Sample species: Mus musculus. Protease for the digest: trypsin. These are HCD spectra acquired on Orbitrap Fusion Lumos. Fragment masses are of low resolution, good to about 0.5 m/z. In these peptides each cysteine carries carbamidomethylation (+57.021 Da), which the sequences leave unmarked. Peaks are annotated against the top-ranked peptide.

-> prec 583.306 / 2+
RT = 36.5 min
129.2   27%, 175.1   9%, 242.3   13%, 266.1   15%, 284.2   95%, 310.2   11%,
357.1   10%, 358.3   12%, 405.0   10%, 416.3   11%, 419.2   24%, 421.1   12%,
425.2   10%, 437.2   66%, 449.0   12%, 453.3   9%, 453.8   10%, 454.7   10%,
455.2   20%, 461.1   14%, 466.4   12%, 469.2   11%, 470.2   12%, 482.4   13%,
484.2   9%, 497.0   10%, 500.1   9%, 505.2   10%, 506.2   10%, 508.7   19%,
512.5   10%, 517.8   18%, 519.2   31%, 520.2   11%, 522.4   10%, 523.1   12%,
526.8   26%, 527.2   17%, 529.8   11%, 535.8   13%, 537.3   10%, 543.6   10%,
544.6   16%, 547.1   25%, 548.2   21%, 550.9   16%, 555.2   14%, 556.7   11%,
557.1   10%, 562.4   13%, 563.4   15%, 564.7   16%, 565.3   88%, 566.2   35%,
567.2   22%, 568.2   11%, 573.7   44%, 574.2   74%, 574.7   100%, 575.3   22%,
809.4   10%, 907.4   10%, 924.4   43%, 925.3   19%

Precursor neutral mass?
Multiplying (m/z − 1.00728) by 2 gives a neutral mass of 1164.597 Da.

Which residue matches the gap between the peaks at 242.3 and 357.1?
The separation is 114.8, consistent with aspartate (D) at residue mass 115.0.

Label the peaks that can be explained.
y2 +YK = 310.2, y3 +C = 470.2, y4^2+ +P = 284.2, y6 +NK = 809.4, y7 +D = 924.4, y8^2+ +K = 526.8, b2 +LK = 242.3, b3 +D = 357.1, y1-H2O = 129.2, y7-NH3 = 907.4, b4-H2O or y3-NH3 = 453.3, p-H2O^2+ = 574.7, y7 iso1 = 925.3

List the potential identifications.
LKDNKPCYK
Probability: 98%

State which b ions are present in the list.
b2 and b3.

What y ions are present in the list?
y2, y3, y4, y6, y7 and y8.